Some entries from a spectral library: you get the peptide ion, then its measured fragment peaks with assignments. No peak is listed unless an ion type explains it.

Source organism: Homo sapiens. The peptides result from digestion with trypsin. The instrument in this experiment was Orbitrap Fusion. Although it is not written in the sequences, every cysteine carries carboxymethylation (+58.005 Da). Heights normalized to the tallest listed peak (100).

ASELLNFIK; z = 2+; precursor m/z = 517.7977
1) 120.08(32.4) F immonium
2) 129.10(20.2) y1-H2O
3) 130.09(23.2) y1-NH3
4) 131.08(51.0) a2
5) 141.07(32.4) b2-H2O
6) 147.11(37.0) y1
7) 159.08(52.4) b2
8) 189.09(23.8) SE-CO internal
9) 199.07(14.6) SE-H2O internal
10) 215.14(15.0) EL-CO internal
11) 217.08(25.5) SE internal
12) 228.13(21.6) LN internal
13) 234.12(10.6) NF-CO internal
14) 243.13(11.4) EL internal
15) 260.20(26.7) y2
16) 261.16(7.5) y4 2+
17) 262.12(15.8) NF internal
18) 270.11(62.0) b3-H2O
19) 288.12(21.3) b3
20) 330.17(12.2) SEL internal
21) 341.22(14.0) LLN internal
22) 375.20(45.5) LNF internal
23) 401.21(7.1) b4
24) 407.27(29.9) y3
25) 488.29(20.2) LLNF internal
26) 504.28(14.1) y4-NH3
27) 521.31(64.1) y4
28) 634.40(100.0) y5
29) 747.48(96.0) y6
30) 858.51(17.4) y7-H2O
31) 876.53(65.4) y7
32) 945.55(8.1) y8-H2O
33) 963.56(20.3) y8
Assignment confidence: 99%

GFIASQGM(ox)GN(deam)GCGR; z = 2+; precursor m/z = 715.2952
1) 175.12(40.8) y1
2) 177.10(41.4) a2
3) 205.10(55.3) b2
4) 318.18(100.0) b3
5) 389.22(42.9) b4
6) 450.18(96.9) y4
7) 622.23(71.9) y6
8) 826.28(84.5) y8
9) 954.34(35.8) y9
10) 977.38(59.3) y10-CH4SO
11) 1041.37(70.8) y10
Assignment confidence: 98%